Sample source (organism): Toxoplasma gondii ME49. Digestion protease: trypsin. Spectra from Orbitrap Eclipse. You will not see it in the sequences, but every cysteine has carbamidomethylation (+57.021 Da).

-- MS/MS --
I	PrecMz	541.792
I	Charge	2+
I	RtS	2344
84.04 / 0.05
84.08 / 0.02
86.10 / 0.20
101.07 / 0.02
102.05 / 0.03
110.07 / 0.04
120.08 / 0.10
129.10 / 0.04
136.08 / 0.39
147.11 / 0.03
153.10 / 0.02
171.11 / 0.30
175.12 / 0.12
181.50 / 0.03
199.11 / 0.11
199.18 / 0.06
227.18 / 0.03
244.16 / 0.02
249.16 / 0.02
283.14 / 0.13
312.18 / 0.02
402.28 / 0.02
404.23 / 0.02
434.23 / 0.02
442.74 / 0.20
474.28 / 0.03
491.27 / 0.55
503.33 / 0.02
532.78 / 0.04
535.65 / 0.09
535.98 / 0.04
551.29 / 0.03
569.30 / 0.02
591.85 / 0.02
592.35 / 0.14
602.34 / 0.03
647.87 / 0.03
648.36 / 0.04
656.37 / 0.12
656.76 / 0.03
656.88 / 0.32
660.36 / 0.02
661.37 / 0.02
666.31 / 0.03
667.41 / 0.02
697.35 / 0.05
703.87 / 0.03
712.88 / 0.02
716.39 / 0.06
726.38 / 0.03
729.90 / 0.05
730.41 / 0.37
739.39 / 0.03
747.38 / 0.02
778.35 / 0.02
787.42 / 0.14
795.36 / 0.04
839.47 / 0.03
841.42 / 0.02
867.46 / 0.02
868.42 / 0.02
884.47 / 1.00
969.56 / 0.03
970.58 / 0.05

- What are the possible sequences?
  TPPANQWIR, 0.99

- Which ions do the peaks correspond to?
  imm Q-NH3 84.04
imm L/I 86.10
imm Q 101.07
a2 171.11
y1 175.12
b2 199.11
y7-NH3++ 434.23
y7++ 442.74
y3 474.28
y8++ 491.27
precursor-H2O++ 532.78
y4 602.34
y5 716.39
b7-NH3 778.35
y6 787.42
y7-NH3 867.46
y7 884.47

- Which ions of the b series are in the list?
  b2.

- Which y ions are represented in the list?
  y1, y3, y4, y5, y6, y7 and y8.

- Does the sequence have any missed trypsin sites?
  No missed sites.

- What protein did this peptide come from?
  Vacuolar transporter chaperone complex subunit 2 (vtc2, A0A125YS36), residues 712 to 720.